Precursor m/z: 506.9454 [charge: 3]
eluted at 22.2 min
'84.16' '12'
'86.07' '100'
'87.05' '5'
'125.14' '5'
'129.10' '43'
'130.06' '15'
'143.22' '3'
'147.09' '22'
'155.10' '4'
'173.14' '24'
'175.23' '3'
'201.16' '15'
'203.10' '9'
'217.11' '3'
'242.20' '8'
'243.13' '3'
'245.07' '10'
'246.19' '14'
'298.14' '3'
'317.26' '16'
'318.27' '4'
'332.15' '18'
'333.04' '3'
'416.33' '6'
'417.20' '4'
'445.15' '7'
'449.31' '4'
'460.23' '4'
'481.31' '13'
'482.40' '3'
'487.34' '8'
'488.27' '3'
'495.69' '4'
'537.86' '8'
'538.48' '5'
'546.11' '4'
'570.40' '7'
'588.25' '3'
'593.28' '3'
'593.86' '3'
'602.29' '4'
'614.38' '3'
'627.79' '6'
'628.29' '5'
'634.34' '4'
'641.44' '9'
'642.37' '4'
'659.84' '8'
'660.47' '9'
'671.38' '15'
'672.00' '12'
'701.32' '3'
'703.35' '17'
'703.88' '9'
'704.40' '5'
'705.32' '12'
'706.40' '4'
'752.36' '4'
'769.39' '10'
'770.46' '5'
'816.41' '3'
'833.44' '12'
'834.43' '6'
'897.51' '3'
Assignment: LSDELKQAM[Oxidation]AVAVK
Confidence in the match: 0.99
PTMs: oxidation on M9 | Calculated mass: 1517.8123 Da | Mass error: +1.3 ppm | Explained intensity: 58% | Bonds covered: 12 of 13 | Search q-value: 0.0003 | Organism: Escherichia coli | Precursor neutral mass: 1517.814 Da | Stretches of unproven order: D3-E4
Peak assignments: 147.09 -> y1 | 246.19 -> y2 | 317.26 -> y3 | 416.33 -> y4 | 487.34 -> y5 | 634.34 -> y6 | 705.32 -> y7 | 833.44 -> y8 | 481.31 -> y9++ | 537.86 -> y10++ | 659.84 -> y12++ | 703.35 -> y13++ | 201.16 -> b2 | 445.15 -> b4 | 129.10 -> y1-H2O | 816.41 -> y8-NH3 | 298.14 -> b3-H2O | 173.14 -> a2 | 86.07 -> imm. L/I | 488.27 -> y5 isotope | 706.40 -> y7 isotope | 834.43 -> y8 isotope

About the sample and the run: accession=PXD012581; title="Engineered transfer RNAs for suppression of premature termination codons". The study's record names Escherichia coli and Homo sapiens. Conditions of this sample: strain: HEK293; material: affinity-purified histidinol dehydrogenase protein (gel band). For digestion, trypsin was used. Instrument: Orbitrap Fusion Lumos. Fragment tolerance: 0.5 m/z.